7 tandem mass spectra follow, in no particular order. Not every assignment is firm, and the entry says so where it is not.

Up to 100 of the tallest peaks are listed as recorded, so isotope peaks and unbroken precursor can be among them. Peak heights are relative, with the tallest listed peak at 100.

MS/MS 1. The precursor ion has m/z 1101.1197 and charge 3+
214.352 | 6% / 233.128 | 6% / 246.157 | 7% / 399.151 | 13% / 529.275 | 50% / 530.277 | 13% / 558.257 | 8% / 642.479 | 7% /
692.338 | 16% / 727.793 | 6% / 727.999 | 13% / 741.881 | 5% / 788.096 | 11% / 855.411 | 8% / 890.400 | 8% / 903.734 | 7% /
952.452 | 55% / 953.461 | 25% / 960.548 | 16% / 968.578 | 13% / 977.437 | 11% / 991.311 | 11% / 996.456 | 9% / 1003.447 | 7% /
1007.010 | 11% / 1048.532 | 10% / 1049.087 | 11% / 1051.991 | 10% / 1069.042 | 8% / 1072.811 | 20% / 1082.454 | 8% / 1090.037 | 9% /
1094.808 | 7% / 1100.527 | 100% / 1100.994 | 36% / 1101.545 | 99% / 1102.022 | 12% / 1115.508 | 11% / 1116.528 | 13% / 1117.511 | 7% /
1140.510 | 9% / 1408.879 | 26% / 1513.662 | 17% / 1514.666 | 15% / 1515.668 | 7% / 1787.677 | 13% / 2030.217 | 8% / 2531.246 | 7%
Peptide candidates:
#1 RYEAGPSESYC(cam)DQDEPDADYPYYPGEAR selected as M+1 (0.90)
Theoretical neutral mass: 3299.3262 Da | Intensity explained: 36% | Bonds covered: 10 of 27
Peak assignments: 246.157 -> y2; 399.151 -> internal PDAD; 529.275 -> y5; 530.277 -> y5 13C; 558.257 -> y9++; 692.338 -> y6; 855.411 -> y7; 890.400 -> b8; 952.452 -> y8; 953.461 -> y8 13C; 977.437 -> b9; 1115.508 -> y9; 1140.510 -> b10; 1513.662 -> y13; 1514.666 -> y13 13C; 1515.668 -> y13 13C2; 1787.677 -> b15

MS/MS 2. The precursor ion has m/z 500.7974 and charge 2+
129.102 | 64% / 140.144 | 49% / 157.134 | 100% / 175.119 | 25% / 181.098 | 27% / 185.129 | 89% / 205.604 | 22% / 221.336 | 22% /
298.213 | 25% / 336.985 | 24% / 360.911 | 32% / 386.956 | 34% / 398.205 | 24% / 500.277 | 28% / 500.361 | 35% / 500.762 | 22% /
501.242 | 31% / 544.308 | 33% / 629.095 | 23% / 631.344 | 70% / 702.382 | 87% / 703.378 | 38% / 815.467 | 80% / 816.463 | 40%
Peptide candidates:
#1 ALLASPDGKK selected as M+1 (0.90)
Theoretical neutral mass: 998.5760 Da | Intensity explained: 56% | Bonds covered: 4 of 9
Peak assignments: 129.102 -> y1-H2O; 157.134 -> a2; 185.129 -> b2; 298.213 -> b3; 398.205 -> internal PDGK; 544.308 -> y5; 631.344 -> y6; 702.382 -> y7; 815.467 -> y8

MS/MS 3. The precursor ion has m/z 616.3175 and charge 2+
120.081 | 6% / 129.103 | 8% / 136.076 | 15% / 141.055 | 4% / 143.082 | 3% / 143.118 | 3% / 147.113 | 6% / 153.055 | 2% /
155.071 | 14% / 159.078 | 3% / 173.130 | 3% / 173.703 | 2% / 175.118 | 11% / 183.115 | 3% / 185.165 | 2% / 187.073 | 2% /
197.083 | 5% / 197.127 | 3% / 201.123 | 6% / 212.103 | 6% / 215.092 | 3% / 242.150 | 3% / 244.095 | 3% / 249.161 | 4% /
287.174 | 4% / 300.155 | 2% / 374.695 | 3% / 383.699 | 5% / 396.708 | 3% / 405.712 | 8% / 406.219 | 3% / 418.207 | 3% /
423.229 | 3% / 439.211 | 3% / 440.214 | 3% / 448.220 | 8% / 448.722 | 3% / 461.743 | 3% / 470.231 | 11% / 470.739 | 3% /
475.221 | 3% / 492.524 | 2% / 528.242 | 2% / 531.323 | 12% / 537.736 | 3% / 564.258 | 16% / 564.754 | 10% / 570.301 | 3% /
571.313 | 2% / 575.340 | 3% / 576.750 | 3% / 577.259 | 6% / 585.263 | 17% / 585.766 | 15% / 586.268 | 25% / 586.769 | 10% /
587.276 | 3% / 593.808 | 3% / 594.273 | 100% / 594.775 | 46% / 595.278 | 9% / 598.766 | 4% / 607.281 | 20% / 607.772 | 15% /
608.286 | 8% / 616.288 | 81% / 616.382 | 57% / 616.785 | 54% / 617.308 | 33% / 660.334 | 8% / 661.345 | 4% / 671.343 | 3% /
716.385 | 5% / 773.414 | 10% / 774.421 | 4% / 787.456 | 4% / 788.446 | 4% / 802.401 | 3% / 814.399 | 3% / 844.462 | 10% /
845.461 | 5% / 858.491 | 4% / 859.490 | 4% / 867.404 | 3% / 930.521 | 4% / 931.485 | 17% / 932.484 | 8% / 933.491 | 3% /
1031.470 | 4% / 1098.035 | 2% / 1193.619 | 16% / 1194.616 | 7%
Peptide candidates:
#1 ADISAIQEVER selected as M+1 (0.80)
#2 something else (0.20)
Peak assignments: 159.078 -> a2; 175.118 -> y1; 187.073 -> b2; 300.155 -> b3; 440.214 -> b5-H2O; 571.313 -> b6; 660.334 -> y5; 773.414 -> y6; 774.421 -> y6 13C; 844.462 -> y7; 845.461 -> y7 13C; 931.485 -> y8; 932.484 -> y8 13C; 933.491 -> y8 13C2

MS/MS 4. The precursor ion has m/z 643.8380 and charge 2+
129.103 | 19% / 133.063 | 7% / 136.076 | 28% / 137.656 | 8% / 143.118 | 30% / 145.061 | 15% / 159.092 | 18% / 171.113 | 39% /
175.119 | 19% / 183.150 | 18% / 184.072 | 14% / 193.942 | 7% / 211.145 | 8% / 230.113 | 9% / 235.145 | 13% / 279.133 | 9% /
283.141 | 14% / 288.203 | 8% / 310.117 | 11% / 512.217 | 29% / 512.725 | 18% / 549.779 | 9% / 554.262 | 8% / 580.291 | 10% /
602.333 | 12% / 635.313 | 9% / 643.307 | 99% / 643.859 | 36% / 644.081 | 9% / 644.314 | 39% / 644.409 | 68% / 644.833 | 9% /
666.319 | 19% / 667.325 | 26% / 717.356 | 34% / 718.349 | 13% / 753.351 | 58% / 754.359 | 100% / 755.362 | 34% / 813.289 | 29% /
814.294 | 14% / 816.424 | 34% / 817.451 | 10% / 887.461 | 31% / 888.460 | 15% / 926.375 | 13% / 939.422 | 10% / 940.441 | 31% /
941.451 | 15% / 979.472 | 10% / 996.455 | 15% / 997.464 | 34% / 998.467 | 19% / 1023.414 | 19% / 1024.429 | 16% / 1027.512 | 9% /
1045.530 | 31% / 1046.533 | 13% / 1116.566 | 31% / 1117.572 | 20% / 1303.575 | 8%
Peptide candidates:
#1 AVAGTAVDNAQ(deam)LR (0.65)
#2 AVAGTAVDN(deam)AQLR (0.35)
The peaks do not settle the modification site.
Peak assignments under the best match: 143.118 -> a2; 171.113 -> b2; 175.119 -> y1; 230.113 -> internal AGT; 288.203 -> y2; 549.779 -> y11-H2O++; 602.333 -> y5; 717.356 -> y6; 816.424 -> y7; 887.461 -> y8; 888.460 -> y8 13C; 1027.512 -> y10-H2O; 1045.530 -> y10; 1046.533 -> y10 13C; 1116.566 -> y11; 1117.572 -> y11 13C

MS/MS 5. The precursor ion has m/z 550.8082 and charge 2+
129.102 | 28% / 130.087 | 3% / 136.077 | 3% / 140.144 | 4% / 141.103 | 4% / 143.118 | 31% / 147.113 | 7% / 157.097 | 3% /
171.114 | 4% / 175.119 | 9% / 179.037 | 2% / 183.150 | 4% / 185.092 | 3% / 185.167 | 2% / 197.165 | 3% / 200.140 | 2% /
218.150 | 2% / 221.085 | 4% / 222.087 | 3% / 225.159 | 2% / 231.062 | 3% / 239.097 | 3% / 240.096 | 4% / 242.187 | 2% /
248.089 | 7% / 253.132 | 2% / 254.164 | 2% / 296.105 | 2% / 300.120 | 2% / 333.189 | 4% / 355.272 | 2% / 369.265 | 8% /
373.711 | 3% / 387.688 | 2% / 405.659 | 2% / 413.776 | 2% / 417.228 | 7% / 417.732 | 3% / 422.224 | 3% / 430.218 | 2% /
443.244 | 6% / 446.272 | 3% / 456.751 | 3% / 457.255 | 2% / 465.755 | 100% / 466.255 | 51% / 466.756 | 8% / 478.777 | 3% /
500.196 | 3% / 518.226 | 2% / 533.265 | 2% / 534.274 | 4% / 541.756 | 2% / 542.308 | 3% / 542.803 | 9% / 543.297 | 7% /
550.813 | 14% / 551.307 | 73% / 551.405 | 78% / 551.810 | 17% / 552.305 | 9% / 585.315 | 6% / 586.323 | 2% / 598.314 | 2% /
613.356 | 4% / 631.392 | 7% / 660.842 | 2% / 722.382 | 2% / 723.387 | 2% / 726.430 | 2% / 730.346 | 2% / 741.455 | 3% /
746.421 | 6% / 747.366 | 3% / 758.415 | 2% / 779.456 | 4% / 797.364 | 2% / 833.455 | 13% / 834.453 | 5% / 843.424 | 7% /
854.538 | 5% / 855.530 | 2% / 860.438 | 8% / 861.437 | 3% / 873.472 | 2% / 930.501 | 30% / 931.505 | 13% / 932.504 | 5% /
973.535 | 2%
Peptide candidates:
#1 GIPSDK(cam)ISAR (0.75)
#2 something else (0.25)
Peak assignments: 143.118 -> a2; 157.097 -> internal PS-CO; 171.114 -> b2; 175.119 -> y1; 185.092 -> internal PS; 300.120 -> internal PSD; 333.189 -> y3; 373.711 -> y6++; 417.228 -> y7++; 417.732 -> y7++ 13C; 446.272 -> y4; 456.751 -> y8-H2O++; 457.255 -> y8-H2O++ 13C; 465.755 -> y8++; 466.255 -> y8++ 13C; 466.756 -> y8++ 13C2; 631.392 -> y5; 746.421 -> y6; 833.455 -> y7; 834.453 -> y7 13C; 930.501 -> y8; 931.505 -> y8 13C; 932.504 -> y8 13C2

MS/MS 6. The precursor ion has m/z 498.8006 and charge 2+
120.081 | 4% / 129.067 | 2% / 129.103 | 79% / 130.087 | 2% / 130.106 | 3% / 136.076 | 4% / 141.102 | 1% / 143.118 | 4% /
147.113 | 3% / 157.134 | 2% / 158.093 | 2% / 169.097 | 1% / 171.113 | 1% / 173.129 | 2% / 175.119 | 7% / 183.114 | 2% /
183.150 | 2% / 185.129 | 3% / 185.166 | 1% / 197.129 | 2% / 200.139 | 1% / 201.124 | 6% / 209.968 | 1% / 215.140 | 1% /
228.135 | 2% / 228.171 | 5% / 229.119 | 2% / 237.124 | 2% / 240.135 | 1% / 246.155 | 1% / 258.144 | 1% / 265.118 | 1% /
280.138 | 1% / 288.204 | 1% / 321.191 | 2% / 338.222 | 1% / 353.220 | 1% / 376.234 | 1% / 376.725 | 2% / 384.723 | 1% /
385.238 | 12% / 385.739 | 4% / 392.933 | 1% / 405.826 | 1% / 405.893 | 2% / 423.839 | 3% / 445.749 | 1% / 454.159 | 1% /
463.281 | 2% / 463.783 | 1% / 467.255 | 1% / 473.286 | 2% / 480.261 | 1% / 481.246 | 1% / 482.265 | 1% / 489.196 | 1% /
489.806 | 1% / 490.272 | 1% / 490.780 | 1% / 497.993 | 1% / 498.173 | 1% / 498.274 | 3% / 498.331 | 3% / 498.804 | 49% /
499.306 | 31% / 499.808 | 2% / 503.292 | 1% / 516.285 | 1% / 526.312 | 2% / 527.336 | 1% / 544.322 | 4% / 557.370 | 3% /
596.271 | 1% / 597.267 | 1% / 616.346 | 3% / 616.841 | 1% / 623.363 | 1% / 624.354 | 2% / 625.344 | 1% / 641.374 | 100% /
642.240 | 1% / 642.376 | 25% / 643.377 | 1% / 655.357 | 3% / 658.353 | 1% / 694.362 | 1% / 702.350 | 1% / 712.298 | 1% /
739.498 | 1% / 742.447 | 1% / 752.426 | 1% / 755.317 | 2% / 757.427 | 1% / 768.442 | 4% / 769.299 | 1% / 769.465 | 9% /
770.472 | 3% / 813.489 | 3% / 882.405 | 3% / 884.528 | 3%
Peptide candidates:
#1 AGVKPAGLGAR (0.99)
Theoretical neutral mass: 995.5876 Da | Error: -1.0 ppm | Intensity explained: 59% | Bonds covered: 8 of 10 | Termini: one end was not made by the enzyme
Peak assignments: 129.067 -> b2; 141.102 -> internal PA-CO; 143.118 -> internal GL-CO; 158.093 -> y1-NH3; 169.097 -> internal PA; 171.113 -> internal GL; 175.119 -> y1; 200.139 -> a3; 228.135 -> b3; 228.171 -> internal VK; 246.155 -> y2; 321.191 -> y7++; 338.222 -> b4-H2O; 376.725 -> y8-NH3++; 385.238 -> y8++; 385.739 -> y8++ 13C; 463.281 -> y10++; 463.783 -> y10++ 13C; 473.286 -> y5; 498.804 -> parent++; 499.306 -> parent++ 13C; 499.808 -> parent++ 13C2; 544.322 -> y6; 624.354 -> y7-NH3; 641.374 -> y7; 642.376 -> y7 13C; 643.377 -> y7 13C2; 769.465 -> y8; 770.472 -> y8 13C

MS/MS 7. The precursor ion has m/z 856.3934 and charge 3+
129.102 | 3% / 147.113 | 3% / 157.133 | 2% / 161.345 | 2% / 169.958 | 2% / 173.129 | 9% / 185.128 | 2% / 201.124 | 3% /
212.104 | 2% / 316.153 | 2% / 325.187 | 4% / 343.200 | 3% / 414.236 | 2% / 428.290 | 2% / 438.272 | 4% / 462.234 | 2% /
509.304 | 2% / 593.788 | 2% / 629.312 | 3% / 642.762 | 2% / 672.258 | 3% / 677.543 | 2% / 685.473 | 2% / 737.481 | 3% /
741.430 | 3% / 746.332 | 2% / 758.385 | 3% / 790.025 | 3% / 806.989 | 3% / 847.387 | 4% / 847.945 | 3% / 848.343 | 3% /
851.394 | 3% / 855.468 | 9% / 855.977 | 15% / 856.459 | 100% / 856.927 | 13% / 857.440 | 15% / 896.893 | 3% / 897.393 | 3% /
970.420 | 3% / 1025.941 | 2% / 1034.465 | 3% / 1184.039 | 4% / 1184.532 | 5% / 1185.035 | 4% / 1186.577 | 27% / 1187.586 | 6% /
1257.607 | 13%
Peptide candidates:
#1 TVDALQFH(cam)EEHGEVC(cam)PAQWEK (0.15)
#2 TVDALQFHEEH(cam)GEVC(cam)PAQWEK (0.10)
#3 something else (0.75)
The peaks do not settle the modification site.
Peak assignments under the best match: 129.102 -> y1-H2O; 147.113 -> y1; 173.129 -> a2; 201.124 -> b2; 316.153 -> b3; 462.234 -> y3; 758.385 -> y6; 896.893 -> y14++; 897.393 -> y14++ 13C; 970.420 -> y15++; 1025.941 -> y16-NH3++; 1034.465 -> y16++; 1184.039 -> y19++; 1184.532 -> y19++ 13C; 1185.035 -> y19++ 13C2

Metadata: Proteins were digested with trypsin. Instrument: LTQ Orbitrap Elite; fragmentation: HCD.